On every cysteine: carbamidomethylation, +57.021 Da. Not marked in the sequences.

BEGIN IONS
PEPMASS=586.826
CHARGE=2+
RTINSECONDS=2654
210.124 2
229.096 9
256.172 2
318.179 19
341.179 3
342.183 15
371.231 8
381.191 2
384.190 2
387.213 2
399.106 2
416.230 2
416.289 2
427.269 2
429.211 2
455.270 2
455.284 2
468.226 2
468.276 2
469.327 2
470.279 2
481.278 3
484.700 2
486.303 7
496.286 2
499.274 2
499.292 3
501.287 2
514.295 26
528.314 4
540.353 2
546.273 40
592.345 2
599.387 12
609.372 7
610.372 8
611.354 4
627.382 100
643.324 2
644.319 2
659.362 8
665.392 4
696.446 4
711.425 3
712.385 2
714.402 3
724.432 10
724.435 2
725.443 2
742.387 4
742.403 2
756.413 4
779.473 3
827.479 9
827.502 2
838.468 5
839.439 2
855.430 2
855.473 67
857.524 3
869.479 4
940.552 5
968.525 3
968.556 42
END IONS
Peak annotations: y(2) = 318.179; y(4) = 546.273; y(5) = 659.362; b(5) = 514.295; b(6) = 627.382; b(7) = 724.435; b(8) = 855.473; b(9) = 968.556; b(5)-H2O = 496.286; b(6)-H2O = 609.372; a(5) = 486.303; a(6) = 599.387; a(8) = 827.479; internal IPM = 342.183; internal SAVI = 371.231; internal IPML = 455.270
Candidate peptides:
1. KQSAVIPMLW (prob. 98%)
Modified residues: none
Theoretical neutral mass: 1171.6424 Da
Share of listed intensity explained: 72%
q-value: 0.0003
Protein: NADH-quinone oxidoreductase chain E (nuoE, A0A0H3C808)
Protein's organism: Caulobacter vibrioides
Measured neutral mass: 1171.637 Da
Peptide ends: one end was not made by the enzyme

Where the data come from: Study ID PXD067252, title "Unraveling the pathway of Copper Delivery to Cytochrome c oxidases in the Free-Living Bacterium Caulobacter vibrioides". Species of origin: Caulobacter vibrioides NA1000. The study examines how Caulobacter vibrioides delivers copper to its aa3-type and cbb3-type cytochrome c oxidases, including the roles of the FixI ATPase, the PccA chaperone, CtaG and the outer membrane receptor TccA. Label-free proteomics compared whole-cell proteomes of wild type and Cu-trafficking or oxidase mutants, and of cells grown aerobically or microaerobically in PYE medium. Recorded for this sample: strain: NA1000; material: whole cells. Digestion of the proteins employed trypsin. The spectra were recorded on timsTOF Pro.